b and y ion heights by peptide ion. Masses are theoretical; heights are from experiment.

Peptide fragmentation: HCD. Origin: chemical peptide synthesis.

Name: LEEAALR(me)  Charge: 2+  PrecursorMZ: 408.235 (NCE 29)
```text
> 189.135 170 y1;
> 222.650 20 y4(2+);
> 243.134 280 b2;
> 302.219 70 y2;
> 372.177 20 b3;
> 373.256 140 y3;
> 444.293 330 y4;
> 573.336 999 y5;
> 702.378 460 y6
```

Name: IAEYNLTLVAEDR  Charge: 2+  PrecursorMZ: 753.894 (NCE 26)
```text
> 175.119 150 y1;
> 185.128 470 b2;
> 314.171 290 b3;
> 419.188 140 y3;
> 490.226 280 y4;
> 589.294 270 y5;
> 591.277 140 b5;
> 702.378 380 y6;
> 704.361 150 b6;
> 803.426 999 y7;
> 916.510 370 y8;
> 1030.553 500 y9;
> 1193.616 430 y10;
> 1322.659 260 y11;
> 1393.696 130 y12
```

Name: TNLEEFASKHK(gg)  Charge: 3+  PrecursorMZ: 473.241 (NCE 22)
```text
> 216.098 270 b2;
> 307.174 10 y4(2+);
> 329.182 40 b3;
> 342.693 10 y5(2+);
> 416.227 80 y6(2+);
> 480.749 310 y7(2+);
> 526.310 10 y3;
> 545.270 360 y8(2+);
> 601.812 999 y9(2+);
> 613.342 50 y4;
> 658.833 310 y10(2+);
> 684.379 50 y5;
> 734.336 10 b6;
> 831.447 40 y6;
> 960.490 30 y7;
> 1089.532 10 y8
```

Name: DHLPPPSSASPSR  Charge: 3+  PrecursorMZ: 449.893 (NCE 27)
```text
> 175.119 160 y1;
> 180.106 130 y3(2+);
> 223.622 120 y4(2+);
> 232.119 120 b4(2+);
> 253.093 410 b2;
> 262.151 40 y2;
> 280.645 410 b5(2+);
> 329.171 100 b6(2+);
> 359.204 769 y3;
> 366.177 519 b3;
> 372.687 70 b7(2+);
> 394.698 40 y8(2+);
> 443.225 150 y9(2+);
> 446.236 989 y4;
> 463.230 999 b4;
> 491.751 40 y10(2+);
> 517.273 589 y5;
> 560.283 779 b5;
> 604.305 609 y6;
> 691.337 619 y7;
> 744.367 40 b7;
> 788.390 260 y8;
> 831.400 50 b8
```

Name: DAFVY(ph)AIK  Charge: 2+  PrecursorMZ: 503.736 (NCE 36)
```text
> 147.113 280 y1;
> 187.071 290 b2;
> 260.197 170 y2;
> 331.234 180 y3;
> 334.140 100 b3;
> 410.704 50 y6(2+);
> 574.264 999 y4;
> 673.332 729 y5;
> 820.400 320 y6
```

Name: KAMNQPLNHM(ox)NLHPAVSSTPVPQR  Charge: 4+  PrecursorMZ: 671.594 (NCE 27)
```text
> 175.119 35 y1;
> 200.619 35 y3(2+);
> 298.679 193 y5(2+);
> 349.203 53 y6(2+);
> 400.230 298 y3;
> 499.299 53 y4;
> 515.919 70 b13(3+);
> 517.764 35 b9(2+);
> 548.270 35 b14(3+);
> 550.619 35 y15(3+);
> 569.814 245 y11(2+);
> 571.949 403 b15(3+);
> 573.281 53 b5;
> 591.281 35 b10(2+);
> 596.352 999 y5;
> 604.971 298 b16(3+);
> 633.982 210 b17(3+);
> 634.320 158 y17(3+);
> 648.303 18 b11(2+);
> 662.993 35 b18(3+);
> 670.334 18 b6;
> 696.675 88 b19(3+);
> 697.399 140 y6;
> 704.845 53 b12(2+);
> 773.374 368 b13(2+);
> 784.431 140 y7;
> 785.066 18 y21(3+);
> 825.425 35 y15(2+);
> 828.746 88 y22(3+);
> 852.425 175 y23(3+);
> 857.419 35 b15(2+);
> 871.463 315 y8;
> 893.954 35 y16(2+);
> 897.461 35 b8;
> 906.953 35 b16(2+);
> 950.469 35 b17(2+);
> 950.976 70 y17(2+);
> 970.532 193 y9;
> 993.985 35 b18(2+);
> 1041.569 35 y10;
> 1044.509 53 b19(2+);
> 1138.621 35 y11
```

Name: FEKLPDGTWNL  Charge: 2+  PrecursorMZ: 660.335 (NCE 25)
```text
> 132.102 130 y1;
> 246.145 569 y2;
> 277.118 490 b2;
> 405.213 260 b3;
> 432.224 140 y3;
> 444.727 40 b8(2+);
> 518.297 829 b4;
> 533.272 30 y4;
> 537.766 150 b9(2+);
> 590.293 30 y5;
> 594.788 380 b10(2+);
> 615.350 90 b5;
> 705.320 50 y6;
> 730.377 110 b6;
> 787.398 80 b7;
> 802.373 999 y7;
> 888.446 480 b8;
> 915.457 290 y8;
> 1043.552 559 y9;
> 1074.526 539 b9;
> 1172.595 100 y10;
> 1188.568 140 b10
```

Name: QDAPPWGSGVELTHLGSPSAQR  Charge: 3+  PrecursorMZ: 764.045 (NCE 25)
```text
> 244.093 220 b2;
> 315.130 322 b3;
> 412.183 34 b4;
> 476.752 51 y9(2+);
> 558.299 51 y5;
> 702.353 186 y7;
> 726.384 68 y14(2+);
> 769.900 85 y15(2+);
> 798.410 440 y16(2+);
> 815.437 68 y8;
> 891.450 102 y17(2+);
> 939.977 677 y18(2+);
> 952.496 34 y9;
> 988.503 999 y19(2+);
> 1024.021 169 y20(2+);
> 1081.535 51 y21(2+)
```

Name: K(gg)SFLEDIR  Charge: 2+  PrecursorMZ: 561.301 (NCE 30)
```text
> 175.119 100 y1;
> 288.203 999 y2;
> 330.177 140 b2;
> 360.190 40 b5(2+);
> 403.230 100 y3;
> 477.246 120 b3;
> 532.273 200 y4;
> 590.330 70 b4;
> 645.357 270 y5;
> 719.372 30 b5;
> 792.425 649 y6;
> 834.399 160 b6;
> 879.457 460 y7;
> 947.483 20 b7
```

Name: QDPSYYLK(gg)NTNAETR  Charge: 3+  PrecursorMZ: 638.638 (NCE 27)
```text
> 175.119 120 y1;
> 244.093 400 b2;
> 276.167 220 y2;
> 405.209 200 y3;
> 476.246 320 y4;
> 524.263 330 y8(2+);
> 580.805 250 y9(2+);
> 590.289 539 y5;
> 662.336 250 y10(2+);
> 691.337 460 y6;
> 743.868 110 y11(2+);
> 754.304 100 b6;
> 787.384 200 y12(2+);
> 805.380 999 y7;
> 835.910 869 y13(2+);
> 867.388 160 b7;
> 1047.518 350 y8;
> 1160.602 130 y9;
> 1323.665 60 y10
```

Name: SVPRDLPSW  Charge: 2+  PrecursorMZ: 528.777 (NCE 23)
```text
> 187.108 350 b2;
> 205.097 220 y1;
> 292.129 30 y2;
> 334.690 10 b6(2+);
> 383.216 60 b7(2+);
> 389.182 280 y3;
> 435.727 819 y7(2+);
> 555.289 20 b5;
> 668.373 340 b6;
> 852.457 390 b8;
> 870.447 999 y7
```